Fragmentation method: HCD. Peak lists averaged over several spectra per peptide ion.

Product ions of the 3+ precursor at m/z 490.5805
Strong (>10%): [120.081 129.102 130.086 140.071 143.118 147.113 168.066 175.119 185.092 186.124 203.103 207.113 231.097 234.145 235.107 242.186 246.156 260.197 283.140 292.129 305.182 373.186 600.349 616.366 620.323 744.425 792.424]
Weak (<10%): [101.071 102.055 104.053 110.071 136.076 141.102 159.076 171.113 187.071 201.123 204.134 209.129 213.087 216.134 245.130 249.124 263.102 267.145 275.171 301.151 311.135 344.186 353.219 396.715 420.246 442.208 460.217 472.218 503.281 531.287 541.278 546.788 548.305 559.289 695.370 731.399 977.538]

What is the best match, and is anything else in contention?
TEFDGKPFQSVSK
Estimated confidence: 0.99
Runners-up: none in contention

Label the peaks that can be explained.
129.102: y1-H2O+; 203.103: a2+; 231.097: b2+; 792.424: y7+; 120.081: imm(F); 147.113: y1+; 130.086: y1-NH3+; 234.145: y2+; 620.323: y11++; 373.186: int PFQ; 420.246: y4+; 396.715: y7++; 101.071: imm(Q); 102.055: imm(E); 546.788: y10++; 695.370: y6+; 460.217: int PFQS; 301.151: int DGK; 548.305: y5+; 216.134: y2-H2O+; 213.087: b2-H2O+; 559.289: int PFQSV; 977.538: y9+